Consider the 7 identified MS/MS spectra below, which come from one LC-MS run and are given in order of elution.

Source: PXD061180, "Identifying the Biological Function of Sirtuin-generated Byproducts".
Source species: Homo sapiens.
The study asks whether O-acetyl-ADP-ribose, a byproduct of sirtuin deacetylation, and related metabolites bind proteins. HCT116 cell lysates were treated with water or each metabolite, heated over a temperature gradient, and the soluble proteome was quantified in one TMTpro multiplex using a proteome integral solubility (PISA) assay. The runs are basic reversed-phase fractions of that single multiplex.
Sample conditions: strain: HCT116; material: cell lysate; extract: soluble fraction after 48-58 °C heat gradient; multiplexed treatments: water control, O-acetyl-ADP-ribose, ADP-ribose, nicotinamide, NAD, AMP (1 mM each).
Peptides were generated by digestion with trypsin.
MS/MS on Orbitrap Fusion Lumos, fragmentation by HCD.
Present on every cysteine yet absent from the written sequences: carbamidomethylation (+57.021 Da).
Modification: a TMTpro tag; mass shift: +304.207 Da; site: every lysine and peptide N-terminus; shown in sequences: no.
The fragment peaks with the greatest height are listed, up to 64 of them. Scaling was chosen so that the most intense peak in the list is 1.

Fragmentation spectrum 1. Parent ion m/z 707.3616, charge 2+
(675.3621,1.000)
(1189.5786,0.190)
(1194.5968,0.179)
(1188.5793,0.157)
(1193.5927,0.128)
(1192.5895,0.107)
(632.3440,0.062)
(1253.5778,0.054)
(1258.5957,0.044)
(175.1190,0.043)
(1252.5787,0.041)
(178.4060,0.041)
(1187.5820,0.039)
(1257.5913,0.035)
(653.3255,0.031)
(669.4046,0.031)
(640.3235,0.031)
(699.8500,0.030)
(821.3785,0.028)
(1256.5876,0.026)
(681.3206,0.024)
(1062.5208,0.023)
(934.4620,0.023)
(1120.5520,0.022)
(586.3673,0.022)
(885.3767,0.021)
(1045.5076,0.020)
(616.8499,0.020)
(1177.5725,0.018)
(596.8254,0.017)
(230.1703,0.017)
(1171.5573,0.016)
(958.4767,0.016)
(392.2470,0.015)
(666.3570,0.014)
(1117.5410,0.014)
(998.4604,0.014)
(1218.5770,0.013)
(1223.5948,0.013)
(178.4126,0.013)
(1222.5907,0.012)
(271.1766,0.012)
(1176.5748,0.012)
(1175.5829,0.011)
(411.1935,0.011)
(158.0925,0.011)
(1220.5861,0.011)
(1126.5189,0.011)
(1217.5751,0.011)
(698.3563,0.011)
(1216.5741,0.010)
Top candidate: SCEM[+15.9949]GLQLR
Confidence in the match: 0.90
Mods: oxidation on M4 | Precursor error: +0.7 ppm | Matched intensity: 48% | Cleavages seen: 7 of 8 | Protein: Exosome complex component RRP41 (EXOSC4, Q9NPD3) | Residues: 96-104 | Neutral mass: 1412.709 Da
Labelled peaks:
y1: 175.1190
y5: 586.3673
b1: 392.2470
b3: 681.3206
b5: 885.3767
b6: 998.4604
b7: 1126.5189
y1-NH3: 158.0925
y2-NH3: 271.1766
y6-CH4SO: 669.4046
y8-CH4SO: 958.4767
b5-CH4SO: 821.3785
b6-CH4SO: 934.4620
b7-CH4SO: 1062.5208
a3: 653.3255
parent-CH4SO^2: 675.3621
parent-H2O^2: 698.3563

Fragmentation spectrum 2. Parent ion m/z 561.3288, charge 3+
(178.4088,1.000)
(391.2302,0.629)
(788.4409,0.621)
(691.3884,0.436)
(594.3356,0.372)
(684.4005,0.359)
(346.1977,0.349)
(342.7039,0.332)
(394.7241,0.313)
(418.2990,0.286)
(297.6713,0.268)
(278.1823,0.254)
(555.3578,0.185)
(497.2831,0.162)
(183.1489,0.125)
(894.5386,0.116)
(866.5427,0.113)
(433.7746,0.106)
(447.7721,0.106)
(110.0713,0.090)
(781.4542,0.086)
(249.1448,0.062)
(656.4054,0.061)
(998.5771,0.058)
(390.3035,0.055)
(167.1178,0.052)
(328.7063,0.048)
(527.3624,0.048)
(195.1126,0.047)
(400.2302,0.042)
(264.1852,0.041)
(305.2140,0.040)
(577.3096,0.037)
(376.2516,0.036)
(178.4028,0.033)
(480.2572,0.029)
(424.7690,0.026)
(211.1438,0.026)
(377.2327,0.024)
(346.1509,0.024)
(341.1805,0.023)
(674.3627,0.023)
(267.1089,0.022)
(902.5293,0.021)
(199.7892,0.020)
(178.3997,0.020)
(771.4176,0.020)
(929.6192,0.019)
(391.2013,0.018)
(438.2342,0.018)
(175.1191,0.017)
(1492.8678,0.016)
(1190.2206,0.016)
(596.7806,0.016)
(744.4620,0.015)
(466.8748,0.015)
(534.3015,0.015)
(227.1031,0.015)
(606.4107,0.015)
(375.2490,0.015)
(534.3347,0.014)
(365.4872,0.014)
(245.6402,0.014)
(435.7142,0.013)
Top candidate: IHEPLPPPPPQR
Confidence in the match: 0.99
Mods: only the fixed ones | Precursor error: +0.6 ppm | Matched intensity: 78% | Cleavages seen: 10 of 11 | Protein: Rho guanine nucleotide exchange factor 5 (ARHGEF5, Q12774) | Residues: 721-732 | Neutral mass: 1680.965 Da
Labelled peaks:
y1: 175.1191
y3: 400.2302
y4: 497.2831
y4^2: 249.1448
y5: 594.3356
y5^2: 297.6713
y6: 691.3884
y6^2: 346.1977
y7: 788.4409
y7^2: 394.7241
y9: 998.5771
b1: 418.2990
b2: 555.3578
b2^2: 278.1823
b3: 684.4005
b3^2: 342.7039
b4: 781.4542
b4^2: 391.2302
b5: 894.5386
b5^2: 447.7721
y4-NH3: 480.2572
y5-NH3: 577.3096
y6-NH3: 674.3627
y7-NH3: 771.4176
a1: 390.3035
a2: 527.3624
a3: 656.4054
a5: 866.5427
PP-CO internal: 167.1178
PL-CO internal: 183.1489
PP internal: 195.1126
PL internal: 211.1438
EP internal: 227.1031
HE internal: 267.1089
imm. H: 110.0713
whole tag: 305.2140

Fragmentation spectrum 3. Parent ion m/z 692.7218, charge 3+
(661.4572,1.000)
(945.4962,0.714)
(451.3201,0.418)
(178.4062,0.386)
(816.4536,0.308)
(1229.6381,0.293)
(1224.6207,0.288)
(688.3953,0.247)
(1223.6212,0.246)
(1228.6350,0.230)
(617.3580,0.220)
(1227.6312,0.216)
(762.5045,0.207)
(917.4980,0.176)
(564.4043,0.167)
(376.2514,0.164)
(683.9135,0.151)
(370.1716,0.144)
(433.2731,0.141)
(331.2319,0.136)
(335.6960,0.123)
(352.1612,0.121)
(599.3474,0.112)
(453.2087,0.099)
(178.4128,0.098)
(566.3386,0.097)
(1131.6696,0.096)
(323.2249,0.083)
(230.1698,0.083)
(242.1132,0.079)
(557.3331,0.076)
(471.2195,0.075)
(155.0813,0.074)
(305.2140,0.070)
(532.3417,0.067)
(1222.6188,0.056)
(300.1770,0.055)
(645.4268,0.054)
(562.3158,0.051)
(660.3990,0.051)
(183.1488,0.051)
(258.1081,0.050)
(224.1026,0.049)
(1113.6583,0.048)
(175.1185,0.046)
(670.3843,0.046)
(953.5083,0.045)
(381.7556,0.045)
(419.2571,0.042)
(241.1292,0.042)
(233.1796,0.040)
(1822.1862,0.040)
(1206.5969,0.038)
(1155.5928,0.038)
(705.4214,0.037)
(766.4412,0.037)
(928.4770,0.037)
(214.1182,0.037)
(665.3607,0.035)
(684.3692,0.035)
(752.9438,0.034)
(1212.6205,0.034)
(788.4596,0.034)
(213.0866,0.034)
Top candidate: AGPSAQEPGSQTPLK
Confidence in the match: 0.99
Mods: only the fixed ones | Precursor error: -3.5 ppm | Matched intensity: 60% | Cleavages seen: 10 of 14 | Protein: C-Jun-amino-terminal kinase-interacting protein 4 (SPAG9, O60271) | Residues: 1253-1267 | Neutral mass: 2075.144 Da
Labelled peaks:
y1: 451.3201
y2: 564.4043
y3: 661.4572
y3^2: 331.2319
y4: 762.5045
y4^2: 381.7556
y8: 1131.6696
y8^2: 566.3386
b1: 376.2514
b2: 433.2731
b4: 617.3580
b5: 688.3953
b6: 816.4536
b7: 945.4962
y8-H2O: 1113.6583
y8-H2O^2: 557.3331
b4-H2O: 599.3474
b5-H2O: 670.3843
b7-NH3: 928.4770
a5: 660.3990
a6: 788.4596
a7: 917.4980
GP internal: 155.0813
GPS-H2O internal: 224.1026
GPS internal: 242.1132
QE internal: 258.1081
PGSQ internal: 370.1716
PGSQT internal: 471.2195
whole tag: 305.2140

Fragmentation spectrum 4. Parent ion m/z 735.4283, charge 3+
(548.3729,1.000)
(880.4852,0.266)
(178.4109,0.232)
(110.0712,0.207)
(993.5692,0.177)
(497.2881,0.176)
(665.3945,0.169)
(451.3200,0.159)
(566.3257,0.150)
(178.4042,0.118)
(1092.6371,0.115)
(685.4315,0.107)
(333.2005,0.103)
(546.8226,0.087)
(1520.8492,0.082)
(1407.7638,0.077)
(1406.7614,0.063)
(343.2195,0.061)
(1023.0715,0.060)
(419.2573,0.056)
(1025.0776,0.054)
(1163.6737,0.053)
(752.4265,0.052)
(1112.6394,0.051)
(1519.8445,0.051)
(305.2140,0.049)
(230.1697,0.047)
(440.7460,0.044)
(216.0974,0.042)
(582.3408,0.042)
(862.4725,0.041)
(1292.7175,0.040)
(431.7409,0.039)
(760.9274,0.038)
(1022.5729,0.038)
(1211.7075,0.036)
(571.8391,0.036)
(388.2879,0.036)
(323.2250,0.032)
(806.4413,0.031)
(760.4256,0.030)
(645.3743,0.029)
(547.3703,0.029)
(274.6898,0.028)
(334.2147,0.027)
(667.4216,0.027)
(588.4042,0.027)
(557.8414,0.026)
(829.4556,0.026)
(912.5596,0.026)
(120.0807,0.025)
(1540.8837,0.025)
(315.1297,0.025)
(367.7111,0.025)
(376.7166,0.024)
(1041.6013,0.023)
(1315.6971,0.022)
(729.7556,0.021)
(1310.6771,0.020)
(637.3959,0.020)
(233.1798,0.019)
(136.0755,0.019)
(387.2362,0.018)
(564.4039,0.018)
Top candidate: NFVSQIVAENLHPK
Confidence in the match: 0.99
Mods: only the fixed ones | Precursor error: +0.9 ppm | Matched intensity: 67% | Cleavages seen: 13 of 13 | Protein: Torsin-1B (TOR1B, O14657) | Residues: 116-129 | Neutral mass: 2203.263 Da
Labelled peaks:
y1: 451.3200
y2: 548.3729
y2^2: 274.6898
y3: 685.4315
y3^2: 343.2195
y5: 912.5596
y6: 1041.6013
y7: 1112.6394
y8: 1211.7075
b1: 419.2573
b2: 566.3257
b3: 665.3945
b4: 752.4265
b5: 880.4852
b6: 993.5692
b7: 1092.6371
b8: 1163.6737
b9: 1292.7175
b10: 1406.7614
b11: 1519.8445
y3-H2O: 667.4216
b5-H2O: 862.4725
a3: 637.3959
parent-NH3^3: 729.7556
SQ internal: 216.0974
AEN internal: 315.1297
imm. H: 110.0712
imm. F: 120.0807
whole tag: 305.2140
b10 isotope: 1407.7638
b11 isotope: 1520.8492

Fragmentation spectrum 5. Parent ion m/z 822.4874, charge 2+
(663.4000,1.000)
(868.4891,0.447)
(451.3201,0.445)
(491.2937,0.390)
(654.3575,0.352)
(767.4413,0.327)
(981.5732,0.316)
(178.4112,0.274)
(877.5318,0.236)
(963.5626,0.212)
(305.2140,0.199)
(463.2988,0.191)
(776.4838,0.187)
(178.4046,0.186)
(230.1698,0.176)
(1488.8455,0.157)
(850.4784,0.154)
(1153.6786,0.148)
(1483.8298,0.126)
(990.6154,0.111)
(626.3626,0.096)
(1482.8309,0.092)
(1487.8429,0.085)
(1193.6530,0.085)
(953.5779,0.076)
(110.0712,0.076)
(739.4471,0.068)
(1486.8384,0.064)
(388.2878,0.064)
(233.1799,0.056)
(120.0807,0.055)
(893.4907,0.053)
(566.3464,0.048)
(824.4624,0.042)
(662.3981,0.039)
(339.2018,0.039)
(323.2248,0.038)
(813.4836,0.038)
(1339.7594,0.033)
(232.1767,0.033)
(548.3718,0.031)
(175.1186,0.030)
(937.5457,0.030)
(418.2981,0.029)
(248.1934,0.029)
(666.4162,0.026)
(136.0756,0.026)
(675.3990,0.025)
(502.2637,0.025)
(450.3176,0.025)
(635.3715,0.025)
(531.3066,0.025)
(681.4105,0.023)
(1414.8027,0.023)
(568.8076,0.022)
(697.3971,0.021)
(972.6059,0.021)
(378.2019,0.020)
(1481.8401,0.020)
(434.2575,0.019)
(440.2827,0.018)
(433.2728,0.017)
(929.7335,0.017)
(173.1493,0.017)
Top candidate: WYITLPDK
Confidence in the match: 0.99
Mods: only the fixed ones | Precursor error: +1.4 ppm | Matched intensity: 70% | Cleavages seen: 7 of 7 | Protein: AP-1 complex subunit sigma-3 (AP1S3, Q96PC3) | Residues: 19-26 | Neutral mass: 1642.960 Da
Labelled peaks:
y1: 451.3201
y2: 566.3464
y3: 663.4000
y4: 776.4838
y5: 877.5318
y6: 990.6154
y7: 1153.6786
b1: 491.2937
b2: 654.3575
b3: 767.4413
b4: 868.4891
b5: 981.5732
b7: 1193.6530
y6-H2O: 972.6059
b4-H2O: 850.4784
b5-H2O: 963.5626
a1: 463.2988
a2: 626.3626
a3: 739.4471
a5: 953.5779
parent-H2O^2: 813.4836
YIT internal: 378.2019
imm. Y: 136.0756
whole tag: 305.2140

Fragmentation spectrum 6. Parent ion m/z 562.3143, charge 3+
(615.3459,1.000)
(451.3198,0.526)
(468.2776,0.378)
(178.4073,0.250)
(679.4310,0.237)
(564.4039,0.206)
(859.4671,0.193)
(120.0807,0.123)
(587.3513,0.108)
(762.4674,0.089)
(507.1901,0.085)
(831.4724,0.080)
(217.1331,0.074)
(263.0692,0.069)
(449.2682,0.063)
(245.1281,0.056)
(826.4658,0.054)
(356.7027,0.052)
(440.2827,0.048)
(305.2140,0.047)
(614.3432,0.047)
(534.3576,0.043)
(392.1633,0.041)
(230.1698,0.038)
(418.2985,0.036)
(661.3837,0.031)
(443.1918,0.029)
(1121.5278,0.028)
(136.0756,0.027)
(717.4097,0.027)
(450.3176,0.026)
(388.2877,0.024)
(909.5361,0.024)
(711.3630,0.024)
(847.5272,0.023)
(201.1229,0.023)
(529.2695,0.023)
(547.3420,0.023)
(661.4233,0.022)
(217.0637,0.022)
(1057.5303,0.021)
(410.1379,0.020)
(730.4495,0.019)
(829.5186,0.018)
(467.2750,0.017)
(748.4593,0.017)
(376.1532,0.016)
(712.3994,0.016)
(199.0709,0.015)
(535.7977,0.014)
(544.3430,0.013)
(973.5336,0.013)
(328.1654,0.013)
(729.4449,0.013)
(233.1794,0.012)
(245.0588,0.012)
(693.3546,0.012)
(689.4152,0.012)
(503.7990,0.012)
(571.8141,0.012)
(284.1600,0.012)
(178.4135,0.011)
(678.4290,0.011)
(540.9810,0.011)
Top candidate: YFPFM[+15.9949]DLK
Confidence in the match: 0.99
Mods: oxidation on M5 | Precursor error: +1.1 ppm | Matched intensity: 78% | Cleavages seen: 7 of 7 | Protein: Nuclear pore membrane glycoprotein 210 (NUP210, Q8TEM1) | Residues: 1013-1020 | Neutral mass: 1683.921 Da
Labelled peaks:
y1: 451.3198
y2: 564.4039
y3: 679.4310
y4: 826.4658
y5: 973.5336
y6^2: 535.7977
b1: 468.2776
b2: 615.3459
b3: 712.3994
b4: 859.4671
b6: 1121.5278
y3-H2O: 661.4233
y4-CH4SO: 762.4674
y5-CH4SO: 909.5361
y6-CH4SO^2: 503.7990
b6-CH4SO: 1057.5303
a1: 440.2827
a2: 587.3513
a4: 831.4724
parent-CH4SO^3: 540.9810
FP-CO internal: 217.1331
FP internal: 245.1281
M[+15.9949]D internal: 263.0692
M[+15.9949]DL internal: 376.1532
PFM[+15.9949] internal: 392.1633
FM[+15.9949]D internal: 410.1379
PFM[+15.9949]D internal: 507.1901
imm. F: 120.0807
imm. Y: 136.0756
whole tag: 305.2140

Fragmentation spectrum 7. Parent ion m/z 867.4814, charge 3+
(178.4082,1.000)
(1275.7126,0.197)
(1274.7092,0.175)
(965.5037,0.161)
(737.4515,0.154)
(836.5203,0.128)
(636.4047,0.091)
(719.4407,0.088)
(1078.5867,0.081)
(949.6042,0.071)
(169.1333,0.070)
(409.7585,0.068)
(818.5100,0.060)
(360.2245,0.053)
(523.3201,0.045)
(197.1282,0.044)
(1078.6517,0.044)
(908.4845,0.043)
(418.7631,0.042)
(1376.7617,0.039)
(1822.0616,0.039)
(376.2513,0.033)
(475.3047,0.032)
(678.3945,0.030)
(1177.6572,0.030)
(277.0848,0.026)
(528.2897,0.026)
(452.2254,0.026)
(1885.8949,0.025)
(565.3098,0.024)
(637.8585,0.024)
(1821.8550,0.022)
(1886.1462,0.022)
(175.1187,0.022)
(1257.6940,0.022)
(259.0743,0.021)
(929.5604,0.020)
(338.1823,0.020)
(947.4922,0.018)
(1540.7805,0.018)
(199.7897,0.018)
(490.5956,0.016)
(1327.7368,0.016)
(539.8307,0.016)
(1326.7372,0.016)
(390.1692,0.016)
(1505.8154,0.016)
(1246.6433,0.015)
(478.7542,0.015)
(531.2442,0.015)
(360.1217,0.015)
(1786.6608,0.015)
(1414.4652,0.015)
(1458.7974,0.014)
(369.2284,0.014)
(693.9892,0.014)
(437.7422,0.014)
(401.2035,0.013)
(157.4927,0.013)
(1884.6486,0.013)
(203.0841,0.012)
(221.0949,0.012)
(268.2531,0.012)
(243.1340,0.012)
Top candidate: AFITVLEM[+15.9949]TPVLGTEIINYR
Confidence in the match: 0.99
Mods: oxidation on M8 | Precursor error: -1.2 ppm | Matched intensity: 52% | Cleavages seen: 17 of 19 | Protein: Gephyrin (GPHN, Q9NQX3) | Residues: 329-348 | Neutral mass: 2599.422 Da
Labelled peaks:
y1: 175.1187
y2: 338.1823
y3: 452.2254
y4: 565.3098
y5: 678.3945
y7: 908.4845
y8: 965.5037
y9: 1078.5867
y10: 1177.6572
y11: 1274.7092
y11^2: 637.8585
b1: 376.2513
b2: 523.3201
b3: 636.4047
b4: 737.4515
b5: 836.5203
b6: 949.6042
b7: 1078.6517
b9: 1326.7372
y8-H2O: 947.4922
y11-NH3: 1257.6940
y13-CH4SO: 1458.7974
b4-H2O: 719.4407
b5-H2O: 818.5100
PV-CO internal: 169.1333
PV internal: 197.1282
LE internal: 243.1340
EM[+15.9949]-H2O internal: 259.0743
EM[+15.9949] internal: 277.0848
LEM[+15.9949] internal: 390.1692
LGTE internal: 401.2035
y11 isotope: 1275.7126
b9 isotope: 1327.7368